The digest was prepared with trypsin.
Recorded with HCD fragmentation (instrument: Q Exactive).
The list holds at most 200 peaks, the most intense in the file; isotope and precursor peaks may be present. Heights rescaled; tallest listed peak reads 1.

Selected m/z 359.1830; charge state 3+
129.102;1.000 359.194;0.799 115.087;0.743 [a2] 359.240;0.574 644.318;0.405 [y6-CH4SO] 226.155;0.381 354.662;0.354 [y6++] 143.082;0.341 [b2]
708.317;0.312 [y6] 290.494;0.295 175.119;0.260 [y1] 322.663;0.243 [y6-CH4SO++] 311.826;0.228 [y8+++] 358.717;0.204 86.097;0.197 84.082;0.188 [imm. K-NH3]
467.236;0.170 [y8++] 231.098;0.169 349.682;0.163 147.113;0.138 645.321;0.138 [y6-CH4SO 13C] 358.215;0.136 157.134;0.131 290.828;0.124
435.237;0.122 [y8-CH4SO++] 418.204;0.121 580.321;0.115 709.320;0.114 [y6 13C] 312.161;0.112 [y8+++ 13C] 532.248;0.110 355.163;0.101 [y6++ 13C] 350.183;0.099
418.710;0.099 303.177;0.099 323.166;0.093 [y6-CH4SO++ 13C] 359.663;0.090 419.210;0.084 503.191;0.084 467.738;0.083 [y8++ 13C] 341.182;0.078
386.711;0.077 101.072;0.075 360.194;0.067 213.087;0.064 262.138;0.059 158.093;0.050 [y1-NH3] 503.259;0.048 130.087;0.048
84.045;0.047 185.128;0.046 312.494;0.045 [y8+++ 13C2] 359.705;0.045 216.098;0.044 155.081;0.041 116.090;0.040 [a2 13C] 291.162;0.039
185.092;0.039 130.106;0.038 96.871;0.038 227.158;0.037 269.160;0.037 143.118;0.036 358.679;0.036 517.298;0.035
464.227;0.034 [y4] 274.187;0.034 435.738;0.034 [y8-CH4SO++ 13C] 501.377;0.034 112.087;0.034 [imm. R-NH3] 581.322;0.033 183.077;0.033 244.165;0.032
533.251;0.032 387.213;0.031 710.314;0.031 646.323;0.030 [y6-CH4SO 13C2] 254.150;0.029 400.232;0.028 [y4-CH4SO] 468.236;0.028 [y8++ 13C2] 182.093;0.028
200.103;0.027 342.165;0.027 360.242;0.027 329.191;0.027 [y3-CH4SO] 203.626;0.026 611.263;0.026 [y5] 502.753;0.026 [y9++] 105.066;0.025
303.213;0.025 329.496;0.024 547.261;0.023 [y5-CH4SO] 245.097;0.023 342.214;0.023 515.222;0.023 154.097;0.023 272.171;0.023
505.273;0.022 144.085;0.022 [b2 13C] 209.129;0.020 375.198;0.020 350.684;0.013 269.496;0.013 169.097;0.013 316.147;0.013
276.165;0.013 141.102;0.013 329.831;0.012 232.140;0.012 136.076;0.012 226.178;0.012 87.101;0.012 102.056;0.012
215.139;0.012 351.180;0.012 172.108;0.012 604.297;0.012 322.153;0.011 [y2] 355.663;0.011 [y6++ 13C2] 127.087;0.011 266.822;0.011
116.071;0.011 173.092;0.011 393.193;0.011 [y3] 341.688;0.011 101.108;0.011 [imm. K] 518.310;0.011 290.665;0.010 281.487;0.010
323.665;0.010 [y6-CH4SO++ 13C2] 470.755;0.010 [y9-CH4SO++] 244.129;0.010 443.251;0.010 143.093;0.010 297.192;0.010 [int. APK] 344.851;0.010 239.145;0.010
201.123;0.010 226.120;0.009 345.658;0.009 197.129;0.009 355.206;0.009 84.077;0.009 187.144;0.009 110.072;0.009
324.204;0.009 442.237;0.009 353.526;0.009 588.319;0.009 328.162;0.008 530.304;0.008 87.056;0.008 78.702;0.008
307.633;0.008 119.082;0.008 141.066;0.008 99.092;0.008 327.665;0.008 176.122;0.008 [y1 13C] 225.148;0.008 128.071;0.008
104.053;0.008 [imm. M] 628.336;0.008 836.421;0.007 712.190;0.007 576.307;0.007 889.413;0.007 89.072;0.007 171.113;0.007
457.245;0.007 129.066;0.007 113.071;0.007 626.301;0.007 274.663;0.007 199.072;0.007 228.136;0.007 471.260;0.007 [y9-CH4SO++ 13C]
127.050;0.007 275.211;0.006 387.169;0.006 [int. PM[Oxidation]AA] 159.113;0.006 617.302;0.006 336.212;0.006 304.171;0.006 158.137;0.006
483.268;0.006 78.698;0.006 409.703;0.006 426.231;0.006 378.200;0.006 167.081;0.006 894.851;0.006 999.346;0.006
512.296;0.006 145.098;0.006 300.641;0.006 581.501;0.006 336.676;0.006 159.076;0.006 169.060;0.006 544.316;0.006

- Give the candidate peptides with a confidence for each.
  AAPKPM[Oxidation]AAM[Oxidation]R
Estimated probability: 90%